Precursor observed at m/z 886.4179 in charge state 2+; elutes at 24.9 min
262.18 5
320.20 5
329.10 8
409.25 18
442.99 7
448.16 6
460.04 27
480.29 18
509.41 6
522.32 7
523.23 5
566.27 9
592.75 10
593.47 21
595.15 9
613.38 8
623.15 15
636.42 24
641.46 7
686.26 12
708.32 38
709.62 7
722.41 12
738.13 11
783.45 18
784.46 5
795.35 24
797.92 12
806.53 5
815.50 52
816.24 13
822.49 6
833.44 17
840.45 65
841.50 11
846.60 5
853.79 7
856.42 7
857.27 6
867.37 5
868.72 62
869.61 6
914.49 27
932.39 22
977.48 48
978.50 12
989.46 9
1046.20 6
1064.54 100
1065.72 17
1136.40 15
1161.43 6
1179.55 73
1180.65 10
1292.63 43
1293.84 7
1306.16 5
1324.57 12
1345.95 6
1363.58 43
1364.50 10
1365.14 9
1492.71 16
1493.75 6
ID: AAHEALDSHGFGMSSVR
Est. probability: 99%
Calculated monoisotopic mass: 1770.8108 Da; Error: +5.9 ppm; Matched intensity: 70%; Backbone bonds with an ion: 11 of 16; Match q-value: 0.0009; Observed mass: 1770.821 Da; Residues the ladder does not order: G12-M13, S14-R17
Fragment assignments:
y(10): 1064.54
y(11): 1179.55
y(8): 840.45
y(15)++: 815.50
y(9): 977.48
y(13): 1363.58
y(12): 1292.63
b(7): 708.32
b(9)-H2O: 914.49
y(6): 636.42
b(8): 795.35
b(9): 932.39
b(6): 593.47
b(5): 480.29
b(4): 409.25
y(7): 783.45
y(10) isotope: 1065.72
y(14): 1492.71
b(11): 1136.40
y(9) isotope: 978.50
b(13): 1324.57
y(8) isotope: 841.50
y(13) isotope: 1364.50
y(11) isotope: 1180.65
b(10): 989.46
y(4): 448.16
y(11)-H2O: 1161.43
y(8)-H2O: 822.49
y(14) isotope: 1493.75
y(15)-H2O++: 806.53
y(7) isotope: 784.46
b(3)-H2O: 262.18

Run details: Digestion enzyme: trypsin. The data were collected using CID fragmentation. Fragment masses are of low resolution, good to about 0.5 m/z.